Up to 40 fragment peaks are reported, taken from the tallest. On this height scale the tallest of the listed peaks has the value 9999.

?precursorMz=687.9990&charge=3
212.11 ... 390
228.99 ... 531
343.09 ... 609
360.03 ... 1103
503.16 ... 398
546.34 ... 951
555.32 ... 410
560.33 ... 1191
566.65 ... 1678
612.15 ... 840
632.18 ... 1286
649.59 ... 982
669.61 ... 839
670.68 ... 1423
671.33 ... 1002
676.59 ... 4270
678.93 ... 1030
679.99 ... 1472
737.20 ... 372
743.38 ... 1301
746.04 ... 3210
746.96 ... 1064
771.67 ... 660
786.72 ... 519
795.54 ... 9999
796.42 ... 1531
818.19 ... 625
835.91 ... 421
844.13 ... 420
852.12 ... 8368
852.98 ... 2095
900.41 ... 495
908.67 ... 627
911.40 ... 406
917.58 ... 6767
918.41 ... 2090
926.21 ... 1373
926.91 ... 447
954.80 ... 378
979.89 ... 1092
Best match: NNMIVVQGDK[Label:13C(6)15N(2)]HQMMSEGK[Label:13C(6)15N(2)]
Confidence: confident, 99%
Mods: a heavy SILAC label on K10 and a heavy SILAC label on K18; Elemental formula: C71[13C]12H140N22[15N]4O28S3; Monoisotopic mass: 2060.9776 Da; Share of listed intensity explained: 59%; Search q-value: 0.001; Protein match: Titin (Ttn, A2ASS6); Location: 14736-14753; Observed mass: 2060.975 Da
Interpreted peaks:
| m/z | ion |
|---|---|
| 228.99 | b2 |
| 343.09 | b3-17 |
| 360.03 | b3 |
| 546.34 | y9^2 |
| 555.32 | b5-17 |
| 632.18 | y11^2 |
| 671.33 | b6 |
| 743.38 | b13-18^2 |
| 746.04 | y13^2 |
| 795.54 | y14^2 |
| 852.12 | y15^2 |
| 908.67 | y16-18^2 |
| 917.58 | y16^2 |
| 926.21 | b16^2 |
| 954.80 | b17^2 |

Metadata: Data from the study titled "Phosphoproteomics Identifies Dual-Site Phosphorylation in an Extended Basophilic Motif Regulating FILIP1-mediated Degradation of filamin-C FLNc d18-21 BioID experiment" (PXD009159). The specimen is from Mus musculus. Conditions of this sample: strain: C2; material: myotubes; treatment: electrical pulse stimulation 4 h; time: differentiation day 4; extract: streptavidin pull-down of biotinylated proteins; mixed conditions: BirA* control, BirA*-FLNc d18-21 with biotin, BirA*-FLNc d18-21 without biotin. Proteins were proteolysed with trypsin. Mass spectrometer used: LTQ Orbitrap Elite. MS2 resolution: low (0.5 m/z tolerance).